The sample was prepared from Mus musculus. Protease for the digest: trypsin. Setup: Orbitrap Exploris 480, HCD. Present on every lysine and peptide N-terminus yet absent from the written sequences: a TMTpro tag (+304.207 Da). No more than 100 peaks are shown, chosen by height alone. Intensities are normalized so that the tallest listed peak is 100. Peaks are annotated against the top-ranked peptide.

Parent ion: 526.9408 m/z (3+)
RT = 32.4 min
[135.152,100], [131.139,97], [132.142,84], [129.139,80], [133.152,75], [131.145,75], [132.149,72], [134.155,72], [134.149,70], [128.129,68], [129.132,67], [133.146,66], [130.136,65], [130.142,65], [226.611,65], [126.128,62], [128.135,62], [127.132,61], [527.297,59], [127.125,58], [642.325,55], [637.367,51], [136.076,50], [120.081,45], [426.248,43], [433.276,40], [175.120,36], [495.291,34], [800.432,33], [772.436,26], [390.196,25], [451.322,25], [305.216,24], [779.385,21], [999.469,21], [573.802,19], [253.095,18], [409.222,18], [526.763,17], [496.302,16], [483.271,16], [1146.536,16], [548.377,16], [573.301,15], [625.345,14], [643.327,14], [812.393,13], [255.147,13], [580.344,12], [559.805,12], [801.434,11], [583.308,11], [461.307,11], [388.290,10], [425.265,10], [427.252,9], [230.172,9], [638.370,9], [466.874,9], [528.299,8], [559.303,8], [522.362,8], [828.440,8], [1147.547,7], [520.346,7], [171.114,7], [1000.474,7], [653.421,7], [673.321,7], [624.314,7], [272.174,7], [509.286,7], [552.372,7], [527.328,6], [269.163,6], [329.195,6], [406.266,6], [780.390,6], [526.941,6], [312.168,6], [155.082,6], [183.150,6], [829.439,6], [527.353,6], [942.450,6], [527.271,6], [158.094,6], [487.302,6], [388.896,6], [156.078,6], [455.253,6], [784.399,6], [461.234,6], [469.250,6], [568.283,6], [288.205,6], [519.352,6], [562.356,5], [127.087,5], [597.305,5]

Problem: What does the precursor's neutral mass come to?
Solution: From (m/z − 1.00728) × 3 we get 1577.801 Da.

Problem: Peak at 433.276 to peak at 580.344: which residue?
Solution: For a gap of 147.068, the match is phenylalanine (F), with residue mass 147.068.

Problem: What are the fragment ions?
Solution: y1 at 175.120, y2 at 272.174, y3 at 329.195, y4 at 426.248, y6 at 642.325, y7 at 779.385, y7^2 at 390.196, y8 at 942.450, y9 at 999.469, y10 at 1146.536, b1 at 433.276, b2 at 580.344, b3 at 637.367, b4 at 800.432, b5^2 at 469.250, y1-NH3 at 158.094, y2-NH3 at 255.147, y3-NH3 at 312.168, y4-NH3 at 409.222, y5-H2O at 509.286, y6-H2O at 624.314, b7-H2O^2 at 568.283, a4 at 772.436, p^3 at 526.941, int(PG-CO) at 127.087, int(PG) at 155.082, int(HD) at 253.095, F immonium at 120.081, Y immonium at 136.076, whole tag at 305.216, reporter ion at 126.128, reporter ion at 127.125, reporter ion at 127.132, reporter ion at 128.129, reporter ion at 128.135, reporter ion at 129.132, reporter ion at 129.139, reporter ion at 130.136, reporter ion at 130.142, reporter ion at 131.139, reporter ion at 131.145, reporter ion at 132.142, reporter ion at 132.149, reporter ion at 133.146, reporter ion at 133.152, reporter ion at 134.149, reporter ion at 134.155, reporter ion at 135.152, y4 iso1 at 427.252, p^3 iso1 at 527.271, b3 iso1 at 638.370, y6 iso1 at 643.327, y7 iso1 at 780.390, b4 iso1 at 801.434, y9 iso1 at 1000.474, y10 iso1 at 1147.547

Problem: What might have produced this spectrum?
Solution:
- QFGYHDTPGPR	0.99

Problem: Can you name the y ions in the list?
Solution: y1, y2, y3, y4, y6, y7, y8, y9 and y10.

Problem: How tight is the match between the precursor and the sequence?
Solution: +6.0 ppm, based on a calculated m/z of 526.9377.

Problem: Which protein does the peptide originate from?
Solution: Zinc finger and SCAN domain-containing protein 21 (Zscan21, Q07231), residues 127 to 137.

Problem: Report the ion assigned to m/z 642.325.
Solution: m/z 642.325 = y6; the last 6 residues (DTPGPR), charge 1+.